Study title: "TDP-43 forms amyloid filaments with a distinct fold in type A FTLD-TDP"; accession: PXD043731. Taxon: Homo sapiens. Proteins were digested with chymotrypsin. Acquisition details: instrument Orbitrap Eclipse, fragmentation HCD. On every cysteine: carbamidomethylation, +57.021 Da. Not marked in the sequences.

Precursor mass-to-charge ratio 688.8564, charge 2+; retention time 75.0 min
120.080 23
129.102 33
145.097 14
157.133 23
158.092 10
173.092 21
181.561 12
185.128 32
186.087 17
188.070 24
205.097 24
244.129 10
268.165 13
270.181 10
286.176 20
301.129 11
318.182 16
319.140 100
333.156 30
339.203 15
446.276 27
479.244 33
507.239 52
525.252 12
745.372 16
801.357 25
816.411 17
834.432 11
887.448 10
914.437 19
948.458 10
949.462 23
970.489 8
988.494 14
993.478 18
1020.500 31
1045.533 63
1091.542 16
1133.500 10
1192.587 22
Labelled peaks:
ion	m/z
y1	205.097
y2	318.182
y3	446.276
y7	834.432
y8	949.462
y9	1020.500
y10	1091.542
y11	1192.587
b2	185.128
b3	286.176
b3-H2O	268.165
b4-H2O	339.203
a2	157.133
internal ATA	244.129
Possible peptides:
1) LATAADDSSVKLW (prob. 99%)
Mods: none
Monoisotopic mass: 1375.6983 Da
Error: -0.1 ppm
Backbone bonds with an ion: 8 of 12
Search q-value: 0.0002
Taxon: Homo sapiens
Precursor neutral mass: 1375.698 Da
Order taken from the database: L1-A2, D7-V10